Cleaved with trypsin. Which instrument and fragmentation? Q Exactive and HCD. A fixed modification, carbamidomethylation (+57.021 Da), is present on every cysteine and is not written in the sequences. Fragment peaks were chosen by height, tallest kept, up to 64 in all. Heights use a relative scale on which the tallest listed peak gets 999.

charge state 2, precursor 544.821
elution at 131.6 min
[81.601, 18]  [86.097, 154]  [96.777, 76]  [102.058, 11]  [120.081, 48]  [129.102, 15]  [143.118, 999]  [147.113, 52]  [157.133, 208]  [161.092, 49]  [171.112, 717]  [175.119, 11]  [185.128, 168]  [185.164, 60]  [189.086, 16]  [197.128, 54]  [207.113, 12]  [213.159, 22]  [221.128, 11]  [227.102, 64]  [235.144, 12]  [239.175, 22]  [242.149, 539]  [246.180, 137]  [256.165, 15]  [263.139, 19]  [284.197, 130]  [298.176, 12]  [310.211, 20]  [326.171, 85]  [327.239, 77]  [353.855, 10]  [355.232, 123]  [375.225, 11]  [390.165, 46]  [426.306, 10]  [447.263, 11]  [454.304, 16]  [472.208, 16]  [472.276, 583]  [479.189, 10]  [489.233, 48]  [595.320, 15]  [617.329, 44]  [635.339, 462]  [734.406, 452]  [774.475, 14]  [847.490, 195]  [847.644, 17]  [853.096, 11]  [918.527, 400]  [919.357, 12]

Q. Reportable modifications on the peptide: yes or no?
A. The answer is no.

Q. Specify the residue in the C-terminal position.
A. K, lysine.

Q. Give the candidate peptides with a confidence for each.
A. AVALVYPEVK (prob. 99%)

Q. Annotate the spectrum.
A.
ion	m/z
a2	143.118
b2	171.112
y4	472.276
b3	242.149
y5	635.339
y6	734.406
y8	918.527
int. AL-CO	157.133
y7	847.490
int. AL	185.128
imm(L/I)	86.097
y2	246.180
int. VAL	284.197
b4	355.232
int. PEV	326.171
a4	327.239
int. PE	227.102
int. LV-CO	185.164
y1	147.113
int. VYPE	489.233
int. YPE	390.165
y5-H2O	617.329
int. LV	213.159
int. VY	263.139
b5	454.304
y1-H2O	129.102
int. VY-CO	235.144
y3	375.225
a5	426.306

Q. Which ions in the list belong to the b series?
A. b2, b3, b4 and b5.